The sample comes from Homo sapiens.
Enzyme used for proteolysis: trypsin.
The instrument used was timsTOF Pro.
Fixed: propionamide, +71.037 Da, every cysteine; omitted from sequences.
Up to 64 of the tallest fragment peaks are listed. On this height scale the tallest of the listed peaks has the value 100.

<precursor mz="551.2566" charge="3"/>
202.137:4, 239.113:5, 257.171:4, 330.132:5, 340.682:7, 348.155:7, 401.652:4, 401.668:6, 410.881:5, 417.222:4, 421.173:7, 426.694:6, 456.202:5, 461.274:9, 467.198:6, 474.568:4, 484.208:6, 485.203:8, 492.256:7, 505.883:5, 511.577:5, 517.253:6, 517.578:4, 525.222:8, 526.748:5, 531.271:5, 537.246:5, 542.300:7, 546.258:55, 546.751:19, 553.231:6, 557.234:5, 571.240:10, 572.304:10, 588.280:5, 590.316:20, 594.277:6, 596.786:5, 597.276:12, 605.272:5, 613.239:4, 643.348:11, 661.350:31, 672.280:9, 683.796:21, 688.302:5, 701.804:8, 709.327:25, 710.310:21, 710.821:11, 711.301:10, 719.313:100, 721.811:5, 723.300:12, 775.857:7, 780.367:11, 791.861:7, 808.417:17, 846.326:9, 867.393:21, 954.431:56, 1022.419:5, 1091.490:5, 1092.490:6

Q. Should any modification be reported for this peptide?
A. The answer is no.

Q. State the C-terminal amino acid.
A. Arginine, i.e. R.

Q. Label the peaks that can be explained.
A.
* 239.113 = internal TH
* 417.222 = y3+
* 456.202 = y11+++
* 537.246 = y9-H2O++
* 683.796 = y11++
* 709.327 = y5+
* 710.310 = y12-H2O++
* 719.313 = y12++
* 775.857 = y13++
* 780.367 = y6+
* 867.393 = y7+
* 954.431 = y8+
* 1091.490 = y9+
* 1092.490 = y9+ M+1

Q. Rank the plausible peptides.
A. TLACTHSSAYENQR
Match probability: 0.99